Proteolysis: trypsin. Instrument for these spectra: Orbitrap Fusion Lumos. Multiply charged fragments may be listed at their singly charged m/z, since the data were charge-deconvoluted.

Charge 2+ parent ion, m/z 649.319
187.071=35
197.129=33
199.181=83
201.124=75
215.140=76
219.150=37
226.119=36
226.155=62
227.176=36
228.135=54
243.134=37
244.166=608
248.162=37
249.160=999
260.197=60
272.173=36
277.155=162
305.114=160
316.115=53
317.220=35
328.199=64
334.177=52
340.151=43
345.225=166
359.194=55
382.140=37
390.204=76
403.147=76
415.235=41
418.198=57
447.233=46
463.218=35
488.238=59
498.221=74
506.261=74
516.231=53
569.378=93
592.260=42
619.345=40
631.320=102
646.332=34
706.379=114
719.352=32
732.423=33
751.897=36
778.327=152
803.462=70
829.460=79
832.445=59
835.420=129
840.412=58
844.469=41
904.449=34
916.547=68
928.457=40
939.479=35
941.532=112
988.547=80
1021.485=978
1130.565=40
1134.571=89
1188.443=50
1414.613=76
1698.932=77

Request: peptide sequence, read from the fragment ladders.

With m/z 649.319 and charge 2+, the precursor has a neutral mass of 1296.623 Da.

Reading from the C-terminal end, the y series starts at water plus a proton (19.018):
y2 244.166: +225.148 = a gap (could be K + P, in either order)
y3 359.194: +115.028 = D
y4 506.261: +147.067 = F
y5 619.345: +113.084 = L/I
y6 706.379: +87.034 = S
y7 835.420: +129.041 = E
y(n) 1021.485: +186.065 = a gap (could be W, or A + D, or E + G, in either order)
y(n) 1134.571: +113.086 = L/I
Intact peptide (MH+) less the final y ion: 163.06 = Y

b ions: N-terminus first, starting mass one proton (1.007):
b2 277.155: +276.148 = a gap (could be L/I + Y, in either order)
b3 334.177: +57.022 = G
b4 463.218: +129.041 = E
b5 592.260: +129.042 = E

Putting the steps together: YLGEESLFD[gap 225.148]. This is not a full sequence. Mass does not tell L from I, so L stands for either.

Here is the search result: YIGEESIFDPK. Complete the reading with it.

The gap of 225.148 is PK, calculated 225.148.
Its calculated mass is 1296.624 Da, and the precursor gives 1296.623.

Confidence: confident, 99%
Annotated peaks: 187.071 -> int GE | 201.124 -> int SI | 226.155 -> y2-H2O | 244.166 -> y2 | 249.160 -> a2 | 277.155 -> b2 | 316.115 -> int GEE | 334.177 -> b3 | 359.194 -> y3 | 403.147 -> int GEES | 463.218 -> b4 | 506.261 -> y4 | 592.260 -> b5 | 619.345 -> y5 | 706.379 -> y6 | 835.420 -> y7 | 1021.485 -> y9 | 1134.571 -> y10